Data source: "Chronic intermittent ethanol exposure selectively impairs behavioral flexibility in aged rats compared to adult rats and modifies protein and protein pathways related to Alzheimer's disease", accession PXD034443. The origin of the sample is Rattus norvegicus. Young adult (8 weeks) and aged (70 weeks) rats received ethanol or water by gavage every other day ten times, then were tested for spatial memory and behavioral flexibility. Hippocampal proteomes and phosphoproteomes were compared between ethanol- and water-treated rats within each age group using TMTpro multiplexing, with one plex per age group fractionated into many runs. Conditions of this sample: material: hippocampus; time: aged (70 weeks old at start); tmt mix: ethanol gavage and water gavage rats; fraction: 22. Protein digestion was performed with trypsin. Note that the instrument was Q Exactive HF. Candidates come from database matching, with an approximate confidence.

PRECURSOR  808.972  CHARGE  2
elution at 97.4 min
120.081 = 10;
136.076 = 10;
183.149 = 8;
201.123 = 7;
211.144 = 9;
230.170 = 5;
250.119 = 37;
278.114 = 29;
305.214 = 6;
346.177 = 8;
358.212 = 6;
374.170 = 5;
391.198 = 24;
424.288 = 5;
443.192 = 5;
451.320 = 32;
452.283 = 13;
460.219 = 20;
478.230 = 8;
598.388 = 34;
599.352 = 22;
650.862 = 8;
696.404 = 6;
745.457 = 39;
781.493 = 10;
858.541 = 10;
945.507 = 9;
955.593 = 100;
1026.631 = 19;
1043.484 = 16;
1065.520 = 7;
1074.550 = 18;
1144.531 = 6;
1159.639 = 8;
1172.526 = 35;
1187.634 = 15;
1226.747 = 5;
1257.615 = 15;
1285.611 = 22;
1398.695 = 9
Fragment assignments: y1 +K[TMTpro] 451.320; y2 +F 598.388; y3 +F 745.457; y4 +L 858.541; y5 +P 955.593; y6 +A 1026.631; y8 +SL 1226.747; b2 +NY 278.114; b3 +L 391.198; b4 +S 478.230; b3-NH3 374.170; b4-H2O 460.219; a2 250.119; int(PL-CO) 183.149; int(LS) 201.123; int(PL) 211.144; int(PLF) 358.212; imm. F 120.081; imm. Y 136.076; cleaved tag 305.214
Peptide call: NYLSLAPLFFK[TMTpro] (confidence 99%)
PTMs: a TMTpro tag on K11 | Chemical formula: C74[13C]7H122N14[15N]2O18 | Calculated mass: 1615.9299 Da | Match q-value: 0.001 | Protein match: AP-3 complex subunit delta-1 (Ap3d1, F7F0K5) | Measured neutral mass: 1615.929 Da